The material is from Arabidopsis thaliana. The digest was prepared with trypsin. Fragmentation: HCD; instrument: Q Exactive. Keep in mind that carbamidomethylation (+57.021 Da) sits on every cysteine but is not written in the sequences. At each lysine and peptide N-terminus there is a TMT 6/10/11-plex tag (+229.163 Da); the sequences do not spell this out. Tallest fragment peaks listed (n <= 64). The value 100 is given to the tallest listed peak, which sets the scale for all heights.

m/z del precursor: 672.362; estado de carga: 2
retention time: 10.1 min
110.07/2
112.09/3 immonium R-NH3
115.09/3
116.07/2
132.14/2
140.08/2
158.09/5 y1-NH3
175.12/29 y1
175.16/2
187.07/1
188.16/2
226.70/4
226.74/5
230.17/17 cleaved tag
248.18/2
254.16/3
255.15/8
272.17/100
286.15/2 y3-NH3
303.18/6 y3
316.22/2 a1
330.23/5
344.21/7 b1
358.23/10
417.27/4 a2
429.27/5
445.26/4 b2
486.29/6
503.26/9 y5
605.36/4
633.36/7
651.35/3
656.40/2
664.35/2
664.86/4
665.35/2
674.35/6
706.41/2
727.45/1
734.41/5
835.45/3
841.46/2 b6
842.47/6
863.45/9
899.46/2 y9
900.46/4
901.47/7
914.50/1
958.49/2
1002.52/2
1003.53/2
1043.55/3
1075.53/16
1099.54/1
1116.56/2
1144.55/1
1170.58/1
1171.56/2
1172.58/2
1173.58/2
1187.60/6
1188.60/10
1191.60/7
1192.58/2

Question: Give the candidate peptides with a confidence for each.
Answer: NTPLADAEGAR
P(correct): 0.90

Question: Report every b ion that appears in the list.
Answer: b1, b2 and b6.